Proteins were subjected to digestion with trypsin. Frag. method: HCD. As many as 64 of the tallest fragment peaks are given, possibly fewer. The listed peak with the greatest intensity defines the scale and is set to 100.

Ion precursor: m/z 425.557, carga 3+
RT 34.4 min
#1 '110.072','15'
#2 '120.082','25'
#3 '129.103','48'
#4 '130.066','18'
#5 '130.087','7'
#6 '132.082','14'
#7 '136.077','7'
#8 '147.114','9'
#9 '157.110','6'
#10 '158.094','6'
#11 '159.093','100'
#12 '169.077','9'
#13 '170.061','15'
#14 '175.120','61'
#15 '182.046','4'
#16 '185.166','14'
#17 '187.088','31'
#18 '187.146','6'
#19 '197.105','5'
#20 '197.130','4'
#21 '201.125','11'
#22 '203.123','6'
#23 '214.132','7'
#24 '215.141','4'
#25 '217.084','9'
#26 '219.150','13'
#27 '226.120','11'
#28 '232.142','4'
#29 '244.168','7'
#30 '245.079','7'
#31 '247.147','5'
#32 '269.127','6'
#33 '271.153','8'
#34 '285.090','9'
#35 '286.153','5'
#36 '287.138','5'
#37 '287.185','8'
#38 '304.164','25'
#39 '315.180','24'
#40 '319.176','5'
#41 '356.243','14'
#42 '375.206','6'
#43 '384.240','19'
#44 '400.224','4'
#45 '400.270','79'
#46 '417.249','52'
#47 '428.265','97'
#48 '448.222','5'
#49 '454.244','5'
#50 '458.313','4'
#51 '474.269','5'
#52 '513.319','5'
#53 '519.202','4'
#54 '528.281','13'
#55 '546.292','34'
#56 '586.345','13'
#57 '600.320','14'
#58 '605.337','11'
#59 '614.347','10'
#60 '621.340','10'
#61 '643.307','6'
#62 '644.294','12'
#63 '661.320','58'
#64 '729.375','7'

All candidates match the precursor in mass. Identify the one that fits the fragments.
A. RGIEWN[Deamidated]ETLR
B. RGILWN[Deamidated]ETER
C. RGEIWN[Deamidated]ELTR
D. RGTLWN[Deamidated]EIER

The peptide is RGTLWN[Deamidated]EIER (D).

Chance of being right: 0.99
Peak assignments: y1-H2O = 157.110 | b3++ = 158.094 | immonium W = 159.093 | y1 = 175.120 | internal TL-CO = 187.146 | b2-NH3 = 197.105 | internal TL-H2O = 197.130 | b2 = 214.132 | internal TL = 215.141 | internal N[Deamidated]E-CO = 217.084 | internal N[Deamidated]E = 245.079 | y2-H2O = 286.153 | y2-NH3 = 287.138 | a3 = 287.185 | y2 = 304.164 | b3 = 315.180 | y3-NH3 = 400.224 | a4 = 400.270 | y3 = 417.249 | b4 = 428.265 | y4-H2O = 528.281 | y4 = 546.292 | b5 = 614.347 | y5-H2O = 643.307 | y5-NH3 = 644.294 | y5 = 661.320 | b6 = 729.375